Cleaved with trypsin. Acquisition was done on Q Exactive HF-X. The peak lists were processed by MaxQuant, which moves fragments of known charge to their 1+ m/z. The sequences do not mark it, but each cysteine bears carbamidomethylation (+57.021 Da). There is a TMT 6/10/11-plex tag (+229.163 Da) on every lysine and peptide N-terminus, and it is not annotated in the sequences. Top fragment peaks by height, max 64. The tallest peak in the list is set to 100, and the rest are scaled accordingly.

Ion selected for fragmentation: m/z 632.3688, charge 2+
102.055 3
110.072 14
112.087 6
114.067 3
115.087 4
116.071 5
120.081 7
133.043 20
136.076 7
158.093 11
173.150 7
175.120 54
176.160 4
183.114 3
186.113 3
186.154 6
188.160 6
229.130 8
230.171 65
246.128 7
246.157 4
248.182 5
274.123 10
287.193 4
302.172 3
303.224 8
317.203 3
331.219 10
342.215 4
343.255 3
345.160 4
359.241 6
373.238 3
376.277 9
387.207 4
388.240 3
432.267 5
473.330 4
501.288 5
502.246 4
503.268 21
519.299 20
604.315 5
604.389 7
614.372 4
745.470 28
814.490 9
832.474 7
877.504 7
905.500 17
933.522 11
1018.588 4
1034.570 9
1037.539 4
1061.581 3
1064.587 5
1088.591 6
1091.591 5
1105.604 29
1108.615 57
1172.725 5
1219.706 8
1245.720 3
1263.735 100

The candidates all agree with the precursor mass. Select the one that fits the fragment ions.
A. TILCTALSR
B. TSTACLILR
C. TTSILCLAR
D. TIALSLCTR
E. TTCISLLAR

Answer: C

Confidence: 99%
Interpreted peaks: 112.087 imm R-NH3 | 133.043 imm C(cam) | 158.093 y1-NH3 | 175.120 y1 | 229.130 y2-NH3 | 230.171 whole tag | 246.157 y2 | 302.172 internal TSI | 303.224 a1 | 331.219 b1 | 342.215 y3-NH3 | 345.160 internal CLA | 359.241 y3 | 387.207 internal ILC | 432.267 b2 | 501.288 b3-H2O | 502.246 y4-NH3 | 519.299 b3 | 614.372 b4-H2O | 745.470 b5 | 832.474 y7 | 877.504 a6 | 905.500 b6 | 933.522 y8 | 1018.588 b7 | 1263.735 precursor